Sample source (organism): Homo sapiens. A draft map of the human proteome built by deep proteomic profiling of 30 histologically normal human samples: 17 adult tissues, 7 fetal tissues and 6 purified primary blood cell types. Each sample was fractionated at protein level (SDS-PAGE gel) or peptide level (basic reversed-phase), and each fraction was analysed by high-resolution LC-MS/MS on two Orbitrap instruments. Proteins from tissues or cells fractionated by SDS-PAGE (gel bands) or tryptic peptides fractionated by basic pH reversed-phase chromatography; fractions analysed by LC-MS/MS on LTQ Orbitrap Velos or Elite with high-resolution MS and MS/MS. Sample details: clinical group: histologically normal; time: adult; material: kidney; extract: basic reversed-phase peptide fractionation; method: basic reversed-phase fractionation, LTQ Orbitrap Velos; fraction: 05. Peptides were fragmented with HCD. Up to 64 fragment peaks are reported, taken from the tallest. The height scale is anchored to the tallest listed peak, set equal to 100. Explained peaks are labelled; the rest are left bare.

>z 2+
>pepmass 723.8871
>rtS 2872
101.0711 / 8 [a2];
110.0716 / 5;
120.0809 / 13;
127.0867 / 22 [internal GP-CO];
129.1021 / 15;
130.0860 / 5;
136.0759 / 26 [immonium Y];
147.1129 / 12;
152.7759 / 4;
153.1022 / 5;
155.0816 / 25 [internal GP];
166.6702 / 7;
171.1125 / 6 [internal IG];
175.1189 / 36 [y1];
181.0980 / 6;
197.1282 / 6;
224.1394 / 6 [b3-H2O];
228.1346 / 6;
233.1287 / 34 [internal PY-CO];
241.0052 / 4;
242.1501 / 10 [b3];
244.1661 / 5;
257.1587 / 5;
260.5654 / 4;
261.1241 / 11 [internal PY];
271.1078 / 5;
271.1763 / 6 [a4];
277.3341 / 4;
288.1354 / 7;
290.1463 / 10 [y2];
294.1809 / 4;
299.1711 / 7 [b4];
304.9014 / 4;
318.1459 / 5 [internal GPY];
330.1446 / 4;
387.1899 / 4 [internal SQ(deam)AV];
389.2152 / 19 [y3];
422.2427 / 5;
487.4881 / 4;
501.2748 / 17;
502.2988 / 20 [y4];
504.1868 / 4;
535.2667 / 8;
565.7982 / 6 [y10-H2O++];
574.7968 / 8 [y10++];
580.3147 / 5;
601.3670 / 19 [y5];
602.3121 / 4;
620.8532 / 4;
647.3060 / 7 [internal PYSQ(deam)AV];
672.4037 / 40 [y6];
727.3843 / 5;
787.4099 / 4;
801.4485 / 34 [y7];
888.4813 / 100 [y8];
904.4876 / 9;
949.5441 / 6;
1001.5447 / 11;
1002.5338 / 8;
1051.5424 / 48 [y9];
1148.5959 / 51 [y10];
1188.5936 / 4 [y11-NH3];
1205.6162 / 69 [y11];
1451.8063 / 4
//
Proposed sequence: GAIGPYSQ(deam)AVLVDR (near certain, 99%)
Chemical formula: C64H103N17O21; Calculated mass: 1445.7514 Da; Precursor error: +5.7 ppm; Bonds covered: 11 of 13; From protein: 2-iminobutanoate/2-iminopropanoate deaminase (RIDA, P52758); Position in protein: 16-29; Protein's organism: Homo sapiens; Order not shown by the fragments: G1-I3